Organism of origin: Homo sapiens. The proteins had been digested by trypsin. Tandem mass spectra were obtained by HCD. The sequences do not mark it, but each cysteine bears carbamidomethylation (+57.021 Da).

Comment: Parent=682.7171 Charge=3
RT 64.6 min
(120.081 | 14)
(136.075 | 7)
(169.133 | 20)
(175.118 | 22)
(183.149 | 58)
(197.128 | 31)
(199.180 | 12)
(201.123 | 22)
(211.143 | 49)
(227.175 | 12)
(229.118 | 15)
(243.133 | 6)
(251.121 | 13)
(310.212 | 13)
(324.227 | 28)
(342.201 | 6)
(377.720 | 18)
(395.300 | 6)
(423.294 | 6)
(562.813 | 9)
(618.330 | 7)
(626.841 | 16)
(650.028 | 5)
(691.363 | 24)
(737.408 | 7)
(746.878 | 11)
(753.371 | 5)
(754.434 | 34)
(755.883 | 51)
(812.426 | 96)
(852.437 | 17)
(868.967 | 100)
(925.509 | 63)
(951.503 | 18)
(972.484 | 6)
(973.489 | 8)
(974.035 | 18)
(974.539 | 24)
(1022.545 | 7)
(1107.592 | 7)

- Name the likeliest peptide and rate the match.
  VPLLLEEQGVVDYFLRR (high, 99%)

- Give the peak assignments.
  imm. F 120.08; imm. Y 136.08; a2 169.13; y1 175.12; int PL-CO 183.15; b2 197.13; int LL-CO 199.18; int PL 211.14; int LL 227.18; int LE 243.13; b3 310.21; int PLL 324.23; y5^2 377.72; a4 395.30; b4 423.29; y9^2 562.81; y10-NH3^2 618.33; y10^2 626.84; y11^2 691.36; y5-NH3 737.41; y12-H2O^2 746.88; y5 754.43; y12^2 755.88; y13^2 812.43; y6-NH3 852.44; y14^2 868.97; y15^2 925.51; y7-NH3 951.50; y16^2 974.04; y16^2 iso1 974.54; y9-NH3 1107.59

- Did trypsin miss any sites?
  missed=1; after R16.

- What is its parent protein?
  CTP synthase 1 (CTPS1, P17812), residues 253 to 269.

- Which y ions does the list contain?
  y1, y5, y9, y10, y11, y12, y13, y14, y15 and y16.

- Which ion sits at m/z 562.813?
  Assignment for m/z 562.813: y9^2, i.e. the last 9 residues (GVVDYFLRR), charge 2+.